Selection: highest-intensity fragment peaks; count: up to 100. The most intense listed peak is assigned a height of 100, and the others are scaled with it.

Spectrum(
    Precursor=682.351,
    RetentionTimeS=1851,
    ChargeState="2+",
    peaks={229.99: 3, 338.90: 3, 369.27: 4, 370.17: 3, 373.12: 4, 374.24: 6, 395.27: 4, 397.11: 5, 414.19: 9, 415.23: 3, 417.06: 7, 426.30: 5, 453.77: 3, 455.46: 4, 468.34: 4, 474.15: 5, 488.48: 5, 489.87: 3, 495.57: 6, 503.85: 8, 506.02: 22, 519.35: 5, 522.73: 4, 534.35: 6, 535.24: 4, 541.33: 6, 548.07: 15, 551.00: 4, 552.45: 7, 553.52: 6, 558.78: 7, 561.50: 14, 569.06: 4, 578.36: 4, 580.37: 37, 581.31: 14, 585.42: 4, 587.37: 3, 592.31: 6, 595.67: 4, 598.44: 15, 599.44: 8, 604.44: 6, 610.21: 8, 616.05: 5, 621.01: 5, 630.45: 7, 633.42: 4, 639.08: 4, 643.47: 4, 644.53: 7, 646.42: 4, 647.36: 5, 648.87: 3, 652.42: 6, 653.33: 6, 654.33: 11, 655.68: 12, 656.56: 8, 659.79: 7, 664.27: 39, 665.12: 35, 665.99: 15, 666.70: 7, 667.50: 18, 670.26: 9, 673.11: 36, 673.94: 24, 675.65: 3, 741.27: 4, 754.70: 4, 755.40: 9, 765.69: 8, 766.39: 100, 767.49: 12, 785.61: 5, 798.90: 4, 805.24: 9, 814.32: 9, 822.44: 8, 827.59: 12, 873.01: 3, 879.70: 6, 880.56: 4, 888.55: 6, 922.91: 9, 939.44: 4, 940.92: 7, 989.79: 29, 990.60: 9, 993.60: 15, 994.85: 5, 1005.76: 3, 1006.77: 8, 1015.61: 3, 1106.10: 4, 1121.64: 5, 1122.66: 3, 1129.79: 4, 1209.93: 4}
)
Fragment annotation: 426.30 y4; 468.34 b4-NH3; 561.50 y10++; 580.37 b5-H2O; 598.44 b5; 599.44 b5 iso1; 652.42 y6-NH3; 667.50 a6; 673.11 p-H2O++; 766.39 y7; 767.49 y7 iso1; 993.60 y9; 1121.64 y10
Peptide: EIQNLPENSPSK[+8.0142]
How sure: 0.99
Modified residues: a heavy SILAC label on K12
Molecular formula: C51[13C]6H94N14[15N]2O22
Theoretical neutral mass: 1362.6871 Da
Share of listed intensity explained: 30%
Bond coverage: 4 of 11
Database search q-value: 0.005

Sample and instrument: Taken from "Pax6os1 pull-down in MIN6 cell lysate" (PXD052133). The sample comes from Mus musculus. Recorded for this sample: strain: MIN6; material: cell lysate; treatment: RNA pull-down; bait: Pax6os1 (heavy) mixed with Slc16a1 3' UTR control (light). Digested with trypsin. MS2 spectra: CID, acquired on Orbitrap Fusion. Fragment tolerance: 0.5 m/z.